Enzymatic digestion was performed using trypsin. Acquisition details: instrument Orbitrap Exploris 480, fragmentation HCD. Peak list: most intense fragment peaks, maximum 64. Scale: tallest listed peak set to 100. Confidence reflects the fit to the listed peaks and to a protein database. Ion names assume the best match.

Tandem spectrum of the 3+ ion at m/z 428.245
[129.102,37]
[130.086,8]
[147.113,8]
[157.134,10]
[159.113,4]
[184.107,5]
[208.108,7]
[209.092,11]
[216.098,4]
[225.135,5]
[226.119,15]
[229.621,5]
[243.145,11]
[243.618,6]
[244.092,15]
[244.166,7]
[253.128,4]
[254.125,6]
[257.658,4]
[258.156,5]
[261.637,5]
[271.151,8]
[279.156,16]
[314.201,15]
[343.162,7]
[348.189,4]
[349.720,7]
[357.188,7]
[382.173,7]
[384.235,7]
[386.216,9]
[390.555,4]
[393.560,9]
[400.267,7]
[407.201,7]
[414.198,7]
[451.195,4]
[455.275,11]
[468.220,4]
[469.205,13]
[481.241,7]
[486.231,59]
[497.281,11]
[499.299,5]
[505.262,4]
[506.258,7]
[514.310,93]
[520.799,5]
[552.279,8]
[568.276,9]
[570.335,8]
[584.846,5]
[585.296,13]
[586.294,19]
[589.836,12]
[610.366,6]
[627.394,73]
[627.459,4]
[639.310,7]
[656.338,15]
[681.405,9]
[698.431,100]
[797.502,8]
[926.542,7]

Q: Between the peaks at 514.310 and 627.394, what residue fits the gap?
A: The match is leucine or isoleucine (L/I): gap 113.084, residue mass 113.084.

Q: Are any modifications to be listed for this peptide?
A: None.

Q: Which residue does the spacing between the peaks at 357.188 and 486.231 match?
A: A gap of 129.043 fits glutamate (E), residue mass 129.043.

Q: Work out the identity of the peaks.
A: 147.113 y1 +K; 244.166 y2 +P; 400.267 y3 +R; 514.310 y4 +N; 257.658 y4²⁺; 627.394 y5 +I; 314.201 y5²⁺; 698.431 y6 +A; 349.720 y6²⁺; 797.502 y7 +V; 926.542 y8 +E; 520.799 y9²⁺ +N; 584.846 y10²⁺ +K; 243.145 b2 +NK; 357.188 b3 +N; 486.231 b4 +E; 243.618 b4²⁺; 585.296 b5 +V; 656.338 b6 +A; 129.102 y1-H2O; 130.086 y1-NH3; 497.281 y4-NH3; 610.366 y5-NH3; 681.405 y6-NH3; 225.135 b2-H2O; 226.119 b2-NH3; 468.220 b4-H2O; 469.205 b4-NH3; 568.276 b5-NH3; 639.310 b6-NH3; 216.098 int NE-CO; 244.092 int NE; 271.151 int NR; 343.162 int NEV; 384.235 int INR; 414.198 int NEVA; 455.275 int AINR

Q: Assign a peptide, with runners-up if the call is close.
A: NKNEVAINRPK
Certainty: high

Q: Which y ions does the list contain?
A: y1, y2, y3, y4, y5, y6, y7, y8, y9 and y10.

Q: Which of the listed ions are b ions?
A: b2, b3, b4, b5 and b6.